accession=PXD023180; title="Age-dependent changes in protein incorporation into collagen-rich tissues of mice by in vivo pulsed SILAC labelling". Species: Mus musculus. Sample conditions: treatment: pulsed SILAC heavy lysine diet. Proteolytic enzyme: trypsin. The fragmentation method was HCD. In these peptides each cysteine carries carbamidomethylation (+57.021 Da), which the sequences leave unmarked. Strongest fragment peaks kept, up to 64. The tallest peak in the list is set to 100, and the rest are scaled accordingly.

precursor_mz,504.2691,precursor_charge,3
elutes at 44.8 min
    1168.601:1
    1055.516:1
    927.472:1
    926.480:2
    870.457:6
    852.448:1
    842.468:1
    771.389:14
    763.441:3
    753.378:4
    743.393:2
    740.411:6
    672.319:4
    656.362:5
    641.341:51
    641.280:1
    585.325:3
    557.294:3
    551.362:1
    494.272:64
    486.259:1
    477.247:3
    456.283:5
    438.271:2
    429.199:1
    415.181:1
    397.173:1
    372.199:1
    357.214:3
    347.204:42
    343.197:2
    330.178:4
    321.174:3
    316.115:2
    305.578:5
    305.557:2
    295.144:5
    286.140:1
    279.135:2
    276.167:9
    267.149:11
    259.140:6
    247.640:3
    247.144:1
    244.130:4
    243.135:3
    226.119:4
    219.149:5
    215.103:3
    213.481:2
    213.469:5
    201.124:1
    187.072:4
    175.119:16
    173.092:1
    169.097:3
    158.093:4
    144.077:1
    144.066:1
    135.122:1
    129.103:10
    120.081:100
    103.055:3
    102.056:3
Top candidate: VDKLEGEVFFATR
P(correct): 0.99
Could also be: none in contention
Chemical formula: C69H107N17O21
Mass error: +1.8 ppm
Explained intensity: 87%
Bond coverage: 10 of 12
Neutral mass: 1509.785 Da
Order not shown by the fragments: V1-D2, G6-E7
Explained peaks: y1 175.12; y2 276.17; y3 347.20; y4 494.27; y4++ 247.64; y5 641.34; y5++ 321.17; y6 740.41; y8 926.48; y9 1055.52; y10 1168.60; b2 215.10; b3 343.20; b4 456.28; b5 585.33; b7 771.39; b8 870.46; y1-NH3 158.09; y2-NH3 259.14; y3-NH3 330.18; y4-NH3 477.25; b4-H2O 438.27; b7-H2O 753.38; b8-H2O 852.45; a7 743.39; a8 842.47; internal-AT 173.09; internal-EG 187.07; internal-VF-CO 219.15; internal-LE 243.14; internal-DK 244.13; internal-VF 247.14; internal-FF-CO 267.15; internal-GEV 286.14; internal-FF 295.14; internal-EGE 316.12; internal-DKL 357.21; internal-EGEV 415.18; internal-LEGE 429.20; internal-DKLE 486.26; E immonium 102.06; F immonium 120.08; y8 13C 927.47